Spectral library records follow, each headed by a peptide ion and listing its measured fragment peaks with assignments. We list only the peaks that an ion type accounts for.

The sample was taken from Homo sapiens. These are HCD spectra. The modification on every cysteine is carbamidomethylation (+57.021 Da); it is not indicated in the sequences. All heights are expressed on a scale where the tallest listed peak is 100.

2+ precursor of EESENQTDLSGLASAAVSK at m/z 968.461
129.103 9 y1-H2O
147.114 9 y1
199.072 15 internal ES-H2O
216.136 7 y2-H2O
217.083 20 internal ES
231.100 10 a2
234.146 66 y2
243.110 13 internal NQ
259.094 12 b2
328.115 18 b3-H2O
331.126 12 internal SEN
333.214 31 y3
346.127 7 b3
404.252 32 y4
457.157 13 b4-H2O
459.188 12 internal SENQ
475.172 8 b4
475.289 24 y5
562.323 46 y6
571.202 14 b5-H2O
589.215 12 b5
633.360 53 y7
699.261 21 b6-H2O
700.252 17 b6-NH3
717.271 13 b6
746.448 14 y8
800.310 12 b7-H2O
801.296 17 b7-NH3
803.466 69 y9
890.498 100 y10
959.961 8 precursor-NH3^2
1003.583 42 y11
1118.610 64 y12
1201.653 7 y13-H2O
1219.659 85 y13
1330.685 10 y14-NH3
1347.716 18 y14
1461.753 22 y15
Est. probability: 99%